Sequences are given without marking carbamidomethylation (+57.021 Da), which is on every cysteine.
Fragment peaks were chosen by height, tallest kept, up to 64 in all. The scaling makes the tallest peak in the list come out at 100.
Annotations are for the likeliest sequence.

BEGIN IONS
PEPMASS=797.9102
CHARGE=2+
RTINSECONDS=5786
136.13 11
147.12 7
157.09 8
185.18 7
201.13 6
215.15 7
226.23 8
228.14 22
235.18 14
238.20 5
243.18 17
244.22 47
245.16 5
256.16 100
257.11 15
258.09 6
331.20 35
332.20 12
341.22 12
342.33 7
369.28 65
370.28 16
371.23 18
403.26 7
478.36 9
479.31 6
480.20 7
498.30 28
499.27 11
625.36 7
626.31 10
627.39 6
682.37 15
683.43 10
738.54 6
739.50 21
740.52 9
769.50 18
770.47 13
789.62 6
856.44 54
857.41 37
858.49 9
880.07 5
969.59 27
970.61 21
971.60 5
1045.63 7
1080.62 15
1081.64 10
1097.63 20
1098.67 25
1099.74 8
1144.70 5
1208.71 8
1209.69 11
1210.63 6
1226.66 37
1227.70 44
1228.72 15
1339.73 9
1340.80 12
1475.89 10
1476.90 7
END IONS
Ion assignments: {"147.12": "y1 +K", "244.22": "y2 +P", "331.20": "y3 +S", "478.36": "y4 +F", "625.36": "y5 +F", "682.37": "y6 +G", "769.50": "y7 +S", "856.44": "y8 +S", "969.59": "y9 +L", "1097.63": "y10 +Q", "1226.66": "y11 +E", "1339.73": "y12 +I", "157.09": "b1 +[+27.9949]-Q", "256.16": "b2 +V", "369.28": "b3 +I", "498.30": "b4 +E", "626.31": "b5 +Q", "739.50": "b6 +L", "226.23": "y2-H2O", "1080.62": "y10-NH3", "1208.71": "y11-H2O", "1209.69": "y11-NH3", "238.20": "b2-H2O", "480.20": "b4-H2O", "228.14": "a2", "341.22": "a3", "370.28": "b3 13C", "499.27": "b4 13C", "627.39": "b5 13C", "740.52": "b6 13C", "857.41": "y8 13C", "1081.64": "y10-NH3 13C", "1210.63": "y11-NH3 13C"}
Call: [+27.9949]-QVIEQLSSGFFSPK
Conf.: fairly high, 90%
Lower-ranked matches: none
Elemental formula: C73H111N17O23 | Calculated monoisotopic mass: 1593.8039 Da | Share of listed intensity explained: 67% | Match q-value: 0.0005 | Source protein: Glycogen phosphorylase, muscle form (PYGM, P11217) | Protein positions: 741-754 | Residues the ladder does not order: none

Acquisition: organism=Homo sapiens. Proteolytic enzyme: trypsin. Instrument: Orbitrap Fusion Lumos; fragmentation: HCD. MS2 resolution: low (0.5 m/z tolerance).